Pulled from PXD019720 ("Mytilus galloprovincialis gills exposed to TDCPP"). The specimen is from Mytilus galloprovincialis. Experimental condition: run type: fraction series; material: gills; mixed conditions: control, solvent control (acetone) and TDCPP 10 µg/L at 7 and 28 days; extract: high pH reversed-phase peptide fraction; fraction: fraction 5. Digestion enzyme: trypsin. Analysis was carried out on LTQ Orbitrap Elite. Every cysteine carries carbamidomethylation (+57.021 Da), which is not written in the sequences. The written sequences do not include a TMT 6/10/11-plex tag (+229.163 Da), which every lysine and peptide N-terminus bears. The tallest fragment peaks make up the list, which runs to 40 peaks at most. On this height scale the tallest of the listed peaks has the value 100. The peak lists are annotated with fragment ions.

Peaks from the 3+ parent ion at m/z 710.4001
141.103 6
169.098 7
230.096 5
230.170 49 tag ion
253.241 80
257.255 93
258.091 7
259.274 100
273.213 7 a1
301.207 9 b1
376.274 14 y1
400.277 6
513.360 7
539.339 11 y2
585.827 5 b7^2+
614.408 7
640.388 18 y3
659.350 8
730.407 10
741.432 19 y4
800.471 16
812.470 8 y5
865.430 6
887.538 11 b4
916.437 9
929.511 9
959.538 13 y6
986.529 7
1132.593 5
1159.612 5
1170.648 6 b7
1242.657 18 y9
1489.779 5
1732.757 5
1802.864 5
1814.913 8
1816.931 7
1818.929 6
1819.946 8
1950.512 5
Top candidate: ANKDGPEFATTYK
Confidence: 99%
Modified residues: only the fixed ones; Molecular formula: C88[13C]12H156N19[15N]3O28; Error: +0.5 ppm; Share of listed intensity explained: 30%; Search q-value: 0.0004; From protein: Vacuolar protein sorting-associated protein 13A/C (MGAL_10B070249, A0A8B6GML2); Residues: 965-977; Taxon: Mytilus galloprovincialis; Stretches of unproven order: N2-D4, G5-E7